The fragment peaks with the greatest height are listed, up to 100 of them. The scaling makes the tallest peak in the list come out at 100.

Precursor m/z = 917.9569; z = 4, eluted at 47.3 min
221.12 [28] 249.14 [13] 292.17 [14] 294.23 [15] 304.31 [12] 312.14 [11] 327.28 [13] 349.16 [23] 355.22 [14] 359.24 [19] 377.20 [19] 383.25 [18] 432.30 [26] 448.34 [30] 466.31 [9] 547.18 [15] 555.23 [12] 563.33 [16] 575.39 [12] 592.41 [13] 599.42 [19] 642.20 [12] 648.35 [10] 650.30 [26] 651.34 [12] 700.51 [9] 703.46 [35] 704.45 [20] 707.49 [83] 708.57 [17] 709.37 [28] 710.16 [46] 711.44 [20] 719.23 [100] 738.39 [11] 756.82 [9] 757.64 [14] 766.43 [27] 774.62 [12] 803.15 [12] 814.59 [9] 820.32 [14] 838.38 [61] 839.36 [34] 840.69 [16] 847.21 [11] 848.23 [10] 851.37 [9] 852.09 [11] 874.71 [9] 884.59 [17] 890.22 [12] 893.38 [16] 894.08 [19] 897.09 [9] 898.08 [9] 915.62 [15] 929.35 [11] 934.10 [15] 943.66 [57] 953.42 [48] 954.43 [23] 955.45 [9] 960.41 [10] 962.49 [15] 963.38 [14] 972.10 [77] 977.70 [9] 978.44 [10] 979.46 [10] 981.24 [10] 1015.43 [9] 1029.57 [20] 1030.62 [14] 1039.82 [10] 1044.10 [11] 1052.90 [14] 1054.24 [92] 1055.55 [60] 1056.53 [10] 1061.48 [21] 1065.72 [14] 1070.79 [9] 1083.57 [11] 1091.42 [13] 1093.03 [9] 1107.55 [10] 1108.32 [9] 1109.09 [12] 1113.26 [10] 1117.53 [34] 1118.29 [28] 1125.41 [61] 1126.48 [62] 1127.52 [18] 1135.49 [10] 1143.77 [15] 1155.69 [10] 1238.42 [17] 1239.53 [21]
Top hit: FTQAGSEVSALLGRIPSAVGYQPTLATDMGSMQER 99%
Modifications: none; Elemental formula: C157H254N44O53S2; Monoisotopic mass: 3667.7974 Da; Precursor error: +0.3 ppm; Explained intensity: 42%; Cleavages seen: 20 of 34; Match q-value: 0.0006; Protein's organism: Caenorhabditis elegans; Neutral mass: 3667.798 Da
Assignments:
a2 221.12
b2 249.14
y2 304.31
a3 349.16
b3-H2O 359.24
b3 377.20
y3 432.30
b4 448.34
y4 563.33
b6 592.41
y5 650.30
y5 isotope 651.34
y6 707.49
y6 isotope 708.57
b16++ 814.59
b8 or y7-H2O 820.32
y7 838.38
y7 isotope 839.36
y8 953.42
y8 isotope 954.43
b10 978.44
y9 1054.24
y30+++ 1055.55
b11 1091.42
b22++ 1117.53
y10 1125.41
y21++ 1126.48
y11 1238.42

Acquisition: The sample was prepared from Caenorhabditis elegans. The sample: strain: N2; genotype: wild type; material: whole worms; time: young adult; extract: amyloid enrichment (water-recovered, NaCl-precipitated insoluble fraction). The peptides come from proteins digested with trypsin. The peptide ions were fragmented by HCD; the mass spectrometer was Orbitrap Fusion Lumos. Low-resolution MS/MS; allow 0.5 m/z on fragment masses.